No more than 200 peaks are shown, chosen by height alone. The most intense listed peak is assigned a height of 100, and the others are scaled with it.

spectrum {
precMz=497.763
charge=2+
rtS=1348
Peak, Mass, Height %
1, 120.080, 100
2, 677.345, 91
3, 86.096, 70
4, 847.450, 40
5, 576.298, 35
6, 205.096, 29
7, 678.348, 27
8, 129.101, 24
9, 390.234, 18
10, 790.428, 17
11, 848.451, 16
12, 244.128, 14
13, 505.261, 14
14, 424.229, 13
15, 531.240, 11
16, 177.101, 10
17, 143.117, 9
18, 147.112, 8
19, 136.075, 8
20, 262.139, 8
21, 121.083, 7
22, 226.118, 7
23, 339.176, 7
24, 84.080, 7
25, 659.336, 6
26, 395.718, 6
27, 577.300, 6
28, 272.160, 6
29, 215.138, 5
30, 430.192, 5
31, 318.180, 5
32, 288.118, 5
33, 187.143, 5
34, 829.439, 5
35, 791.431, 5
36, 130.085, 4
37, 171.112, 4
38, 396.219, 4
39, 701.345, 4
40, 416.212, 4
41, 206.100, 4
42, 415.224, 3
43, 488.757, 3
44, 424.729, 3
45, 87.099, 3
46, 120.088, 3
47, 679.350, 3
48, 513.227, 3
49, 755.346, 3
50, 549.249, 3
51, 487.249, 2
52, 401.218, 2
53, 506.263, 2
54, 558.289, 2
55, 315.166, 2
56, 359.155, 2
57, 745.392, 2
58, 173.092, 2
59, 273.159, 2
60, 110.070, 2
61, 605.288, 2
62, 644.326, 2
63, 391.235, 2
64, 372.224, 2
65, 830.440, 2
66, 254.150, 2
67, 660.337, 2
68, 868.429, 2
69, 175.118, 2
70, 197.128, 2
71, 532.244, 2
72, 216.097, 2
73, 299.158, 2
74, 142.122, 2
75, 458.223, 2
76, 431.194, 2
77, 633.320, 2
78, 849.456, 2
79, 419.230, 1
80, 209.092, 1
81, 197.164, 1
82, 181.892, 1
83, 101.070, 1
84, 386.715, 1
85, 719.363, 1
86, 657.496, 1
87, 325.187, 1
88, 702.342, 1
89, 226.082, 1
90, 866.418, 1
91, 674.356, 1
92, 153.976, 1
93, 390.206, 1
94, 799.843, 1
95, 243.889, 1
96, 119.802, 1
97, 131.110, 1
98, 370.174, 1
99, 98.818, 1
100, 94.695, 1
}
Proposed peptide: FGITADKDK (near certain)
Mods: none; Share of listed intensity explained: 89%
Fragment assignments: 147.112 (y1) | 262.139 (y2) | 390.234 (y3) | 505.261 (y4) | 576.298 (y5) | 677.345 (y6) | 339.176 (y6²⁺) | 790.428 (y7) | 395.718 (y7²⁺) | 847.450 (y8) | 424.229 (y8²⁺) | 205.096 (b2) | 318.180 (b3) | 419.230 (b4) | 605.288 (b6) | 129.101 (y1-H2O) | 130.085 (y1-NH3) | 244.128 (y2-H2O) | 372.224 (y3-H2O) | 487.249 (y4-H2O) | 558.289 (y5-H2O) | 659.336 (y6-H2O) | 386.715 (y7-H2O²⁺) | 829.439 (y8-H2O) | 415.224 (y8-H2O²⁺) | 401.218 (b4-H2O) | 177.101 (a2) | 391.235 (a4) | 577.300 (a6) | 488.757 (precursor-H2O²⁺) | 143.117 (internal GI-CO) | 171.112 (internal GI) | 173.092 (internal TA) | 187.143 (internal IT-CO) | 197.128 (internal IT-H2O) | 215.138 (internal IT) | 254.150 (internal GIT-H2O) | 272.160 (internal GIT) | 288.118 (internal TAD) | 315.166 (internal ADK) | 359.155 (internal DKD) | 416.212 (internal TADK) | 430.192 (internal ADKD) | 84.080 (immonium K-NH3) | 86.096 (immonium L/I) | 120.080 (immonium F) | 87.099 (immonium L/I iso1) | 121.083 (immonium F iso1) | 206.100 (b2 iso1) | 396.219 (y7²⁺ iso1) | 424.729 (y8²⁺ iso1) | 431.194 (internal ADKD iso1) | 506.263 (y4 iso1) | 660.337 (y6-H2O iso1) | 678.348 (y6 iso1) | 679.350 (y6 iso2) | 791.431 (y7 iso1) | 830.440 (y8-H2O iso1) | 848.451 (y8 iso1) | 849.456 (y8 iso2)

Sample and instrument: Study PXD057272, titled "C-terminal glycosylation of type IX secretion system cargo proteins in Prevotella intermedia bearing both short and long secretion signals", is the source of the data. This sample is of Prevotella intermedia ATCC 25611 = DSM 20706 origin. The study characterises C-terminal glycosylation and signal cleavage of type IX secretion system cargo proteins in Prevotella intermedia, which carry short or long C-terminal signal domains. Membrane and outer membrane vesicle fractions were partially deglycosylated, separated by SDS-PAGE into gel segments and analysed by LC-MS/MS; culture fluid proteins below 10 kDa were analysed to locate cleavage sites. Sample details: strain: ATCC 25611; medium: brain-heart infusion and tryptic soy broth with hemin, vitamin K and cysteine; time: 24 h growth. Protease used: trypsin. The mass spectrometer used for acquisition was Orbitrap Fusion Lumos.